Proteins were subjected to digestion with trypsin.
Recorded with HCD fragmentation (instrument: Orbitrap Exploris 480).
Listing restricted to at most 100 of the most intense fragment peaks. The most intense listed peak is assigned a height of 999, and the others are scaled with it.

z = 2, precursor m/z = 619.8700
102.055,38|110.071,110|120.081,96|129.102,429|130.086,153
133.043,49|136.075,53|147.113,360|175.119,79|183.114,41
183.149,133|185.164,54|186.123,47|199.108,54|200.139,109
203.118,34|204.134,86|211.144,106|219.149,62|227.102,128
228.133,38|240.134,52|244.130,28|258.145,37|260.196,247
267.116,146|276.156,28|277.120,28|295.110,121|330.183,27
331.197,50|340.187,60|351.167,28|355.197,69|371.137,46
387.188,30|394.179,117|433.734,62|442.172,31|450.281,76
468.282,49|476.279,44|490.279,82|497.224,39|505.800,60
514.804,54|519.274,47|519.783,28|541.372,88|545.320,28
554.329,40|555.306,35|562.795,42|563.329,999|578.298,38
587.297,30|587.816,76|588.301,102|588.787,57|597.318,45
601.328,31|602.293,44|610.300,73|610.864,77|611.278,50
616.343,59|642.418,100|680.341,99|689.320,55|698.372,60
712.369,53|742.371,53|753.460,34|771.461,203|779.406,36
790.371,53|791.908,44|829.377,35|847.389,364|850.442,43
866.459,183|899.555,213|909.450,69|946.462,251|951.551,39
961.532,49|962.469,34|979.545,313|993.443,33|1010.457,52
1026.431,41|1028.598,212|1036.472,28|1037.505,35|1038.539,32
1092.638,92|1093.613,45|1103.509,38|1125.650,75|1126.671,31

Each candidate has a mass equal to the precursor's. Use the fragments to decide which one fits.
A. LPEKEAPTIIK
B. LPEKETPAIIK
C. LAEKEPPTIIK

B
Matched b and y ions per candidate: 19 for A, 21 for B and 9 for C.

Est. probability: 99%
Fragment matches:
| m/z | ion |
|---|---|
| 563.329 | y10 2+ |
| 129.102 | y1-H2O |
| 147.113 | y1 |
| 979.545 | b9 |
| 260.196 | y2 |
| 899.555 | y8 |
| 1028.598 | y9 |
| 771.461 | y7 |
| 866.459 | b8 |
| 130.086 | y1-NH3 |
| 183.149 | a2 |
| 227.102 | int(PE) |
| 211.144 | b2 |
| 642.418 | y6 |
| 1092.638 | b10 |
| 541.372 | y5 |
| 490.279 | b9 2+ |
| 610.864 | precursor-H2O 2+ |
| 450.281 | y8 2+ |
| 1125.650 | y10 |
| 355.197 | int(PEK) |
| 433.734 | b8 2+ |
| 698.372 | b6 |
| 340.187 | b3 |
| 505.800 | y9-H2O 2+ |
| 514.804 | y9 2+ |
| 199.108 | int(TP) |
| 240.134 | int(EK-H2O) |
| 468.282 | b4 |
| 961.532 | b9-H2O |
| 597.318 | b5 |
| 554.329 | y10-H2O 2+ |
| 951.551 | a9 |
| 102.055 | immonium E |
| 258.145 | int(EK) |
| 387.188 | int(EKE) |
Probably mixed in: M(ox)FVGTAAQEDR (2+), giving y1 175.119, b2 295.110, b3 394.179, y6 689.320, y7 790.371, y8 847.389, y9 946.462